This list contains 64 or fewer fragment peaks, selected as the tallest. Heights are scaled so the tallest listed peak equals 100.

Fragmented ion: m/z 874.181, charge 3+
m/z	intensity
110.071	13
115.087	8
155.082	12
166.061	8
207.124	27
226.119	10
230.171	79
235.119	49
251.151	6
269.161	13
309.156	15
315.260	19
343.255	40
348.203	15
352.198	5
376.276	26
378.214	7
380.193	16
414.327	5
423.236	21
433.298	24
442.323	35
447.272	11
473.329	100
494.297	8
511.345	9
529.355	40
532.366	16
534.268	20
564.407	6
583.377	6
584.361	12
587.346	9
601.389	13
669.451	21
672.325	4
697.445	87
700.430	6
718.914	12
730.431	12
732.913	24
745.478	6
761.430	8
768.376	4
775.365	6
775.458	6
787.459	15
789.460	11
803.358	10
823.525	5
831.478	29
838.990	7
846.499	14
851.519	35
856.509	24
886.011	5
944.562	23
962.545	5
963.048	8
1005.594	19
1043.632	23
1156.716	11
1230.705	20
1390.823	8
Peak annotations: 376.276: y(1), 473.329: y(2), 601.389: y(3), 730.431: y(4), 831.478: y(5), 944.562: y(6), 1043.632: y(7), 1156.716: y(8), 1390.823: y(10), 962.545: y(16)++, 343.255: b(1), 442.323: b(2), 529.355: b(3), 697.445: b(5), 851.519: b(7), 1005.594: b(9), 1230.705: b(11), 732.913: b(13)++, 789.460: b(14)++, 838.990: b(15)++, 583.377: y(3)-H2O, 584.361: y(3)-NH3, 511.345: b(3)-H2O, 315.260: a(1), 414.327: a(2), 669.451: a(5), 823.525: a(7), 155.082: PG internal, 207.124: PH-CO internal, 226.119: PQ internal, 235.119: PH internal, 251.151: HL internal, 309.156: PGPG internal, 348.203: PHL internal, 380.193: PGPQ internal, 447.272: PHLV internal, 534.268: PGPGPQ internal, 110.071: imm. H, 230.171: whole tag, 963.048: y(16)++ 13C
Peptide: (+229.16)-LVSPAPGPGPQPHLVITEQPK(+229.16) (prob. 0.99)
Molecular formula: C115[13C]8H200N28[15N]2O32
Matched intensity: 79%
From protein: Transcription factor RelB (RELB, Q01201)
Protein positions: 114-134
Taxon: Homo sapiens
Neutral mass: 2619.521 Da
Order not fixed by the main ion series: P4-A5, P6-G7, P8-G9, P10-Q11, P12-H13

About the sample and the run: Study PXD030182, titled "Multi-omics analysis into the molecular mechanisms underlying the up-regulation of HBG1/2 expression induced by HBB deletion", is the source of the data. The sample was taken from Homo sapiens. Protein digestion was performed with trypsin. Mass spectrometer: LTQ Orbitrap. Fragmentation method: HCD.